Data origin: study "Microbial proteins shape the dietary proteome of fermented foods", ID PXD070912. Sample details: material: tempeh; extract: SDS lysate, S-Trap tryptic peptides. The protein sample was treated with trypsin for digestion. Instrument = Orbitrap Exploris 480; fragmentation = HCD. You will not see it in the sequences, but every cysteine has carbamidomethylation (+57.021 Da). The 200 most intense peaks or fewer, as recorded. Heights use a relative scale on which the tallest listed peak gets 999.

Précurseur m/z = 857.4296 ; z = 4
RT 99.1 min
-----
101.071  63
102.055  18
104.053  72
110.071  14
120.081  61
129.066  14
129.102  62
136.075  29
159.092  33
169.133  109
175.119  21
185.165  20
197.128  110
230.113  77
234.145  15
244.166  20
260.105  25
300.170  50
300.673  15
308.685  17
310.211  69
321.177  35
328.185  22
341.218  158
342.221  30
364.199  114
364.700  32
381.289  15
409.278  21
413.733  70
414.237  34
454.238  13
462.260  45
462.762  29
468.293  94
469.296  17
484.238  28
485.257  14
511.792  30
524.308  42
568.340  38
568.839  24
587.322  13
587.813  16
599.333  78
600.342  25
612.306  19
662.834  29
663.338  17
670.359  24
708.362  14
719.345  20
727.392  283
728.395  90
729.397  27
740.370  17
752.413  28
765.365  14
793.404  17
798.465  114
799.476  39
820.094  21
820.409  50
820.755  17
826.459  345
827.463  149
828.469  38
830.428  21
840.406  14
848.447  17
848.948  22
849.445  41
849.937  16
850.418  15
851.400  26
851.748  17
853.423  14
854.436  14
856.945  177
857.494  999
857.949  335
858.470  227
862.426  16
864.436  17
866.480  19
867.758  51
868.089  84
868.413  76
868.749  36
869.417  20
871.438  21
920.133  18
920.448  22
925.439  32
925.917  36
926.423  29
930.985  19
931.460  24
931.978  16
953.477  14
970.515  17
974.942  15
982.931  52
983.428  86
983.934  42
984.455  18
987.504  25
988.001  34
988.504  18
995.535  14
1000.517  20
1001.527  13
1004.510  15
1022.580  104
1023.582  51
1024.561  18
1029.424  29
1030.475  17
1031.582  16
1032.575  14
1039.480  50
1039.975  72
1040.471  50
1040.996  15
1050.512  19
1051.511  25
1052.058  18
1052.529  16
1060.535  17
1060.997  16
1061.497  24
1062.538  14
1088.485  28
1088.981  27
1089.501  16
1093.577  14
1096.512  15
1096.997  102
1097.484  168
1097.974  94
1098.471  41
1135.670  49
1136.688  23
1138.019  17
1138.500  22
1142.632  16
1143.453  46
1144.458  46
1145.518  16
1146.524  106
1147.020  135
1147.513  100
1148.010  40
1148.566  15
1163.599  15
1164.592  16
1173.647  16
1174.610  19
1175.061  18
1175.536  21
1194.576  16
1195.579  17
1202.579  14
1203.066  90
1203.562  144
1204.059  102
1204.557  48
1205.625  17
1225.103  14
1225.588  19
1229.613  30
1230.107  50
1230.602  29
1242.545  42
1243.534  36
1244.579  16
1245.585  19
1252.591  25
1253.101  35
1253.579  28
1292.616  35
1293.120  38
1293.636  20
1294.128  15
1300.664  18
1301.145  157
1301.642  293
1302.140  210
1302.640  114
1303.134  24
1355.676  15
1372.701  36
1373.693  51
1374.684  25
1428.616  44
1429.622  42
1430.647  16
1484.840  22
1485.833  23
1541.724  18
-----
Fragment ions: 234.145 [y2+ +SK], 321.177 [y3+ +S], 484.238 [y4+ +Y], 612.306 [y5+ +Q], 740.370 [y6+ +Q], 1029.424 [y8+ +CE], 1143.453 [y9+ +N], 1242.545 [y10+ +V], 1428.616 [y11+ +W], 1541.724 [y12+ +L], 982.931 [y16++], 1039.480 [y17++ +L], 1096.997 [y18++ +D], 1146.524 [y19++ +V], 1203.066 [y20++ +L], 1252.591 [y21++ +V], 1301.145 [y22++ +P], 867.758 [y22+++], 468.293 [b4+], 599.333 [b5+ +M], 300.170 [b5++], 727.392 [b6+ +Q], 364.199 [b6++], 826.459 [b7+ +V], 413.733 [b7++], 462.260 [b8++ +P], 1022.580 [b9+ +V], 511.792 [b9++], 1135.670 [b10+ +L], 568.340 [b10++], 1142.632 [b20++], 853.423 [b22+++ +NC], 129.102 [y1-H2O+], 851.400 [y7-H2O+], 1030.475 [y17-H2O++], 1088.485 [y18-NH3++], 1138.019 [y19-NH3++], 1292.616 [y22-NH3++], 798.465 [a7+], 169.133 [int VP-CO], 197.128 [int VP], 260.105 [int MQ], 310.211 [int PVL], 328.185 [int LVD], 409.278 [int VPVL], 524.308 [int PVLVD], 101.071 [imm. Q], 102.055 [imm. E], 104.053 [imm. M], 110.071 [imm. H], 136.075 [imm. Y], 159.092 [imm. W], 300.673 [b5++ isotope], 364.700 [b6++ isotope], 414.237 [b7++ isotope], 462.762 [b8++ isotope], 469.296 [b4+ isotope], 568.839 [b10++ isotope], 728.395 [b6+ isotope], 729.397 [b6+ 2nd isotope], 827.463 [b7+ isotope], 828.469 [b7+ 2nd isotope], 868.089 [y22+++ isotope], 983.428 [y16++ isotope], 983.934 [y16++ 2nd isotope], 1023.582 [b9+ isotope], 1039.975 [y17++ isotope], 1040.471 [y17++ 2nd isotope], 1088.981 [y18-NH3++ isotope], 1144.458 [y9+ isotope], 1147.020 [y19++ isotope], 1147.513 [y19++ 2nd isotope], 1148.010 [y19++ 3rd isotope], 1203.562 [y20++ isotope], 1204.059 [y20++ 2nd isotope], 1204.557 [y20++ 3rd isotope], 1253.101 [y21++ isotope], 1293.120 [y22-NH3++ isotope], 1301.642 [y22++ isotope], 1302.140 [y22++ 2nd isotope], 1302.640 [y22++ 3rd isotope], 1429.622 [y11+ isotope]
Top candidate: RTPLMQVPVLVDLN[+0.9840]GNHLWVNCEQQYSSK (0.60); or RTPLMQVPVLVDLNGN[+0.9840]HLWVNCEQQYSSK (0.40)
The peaks do not settle the modification site.
Observed mass: 3425.689 Da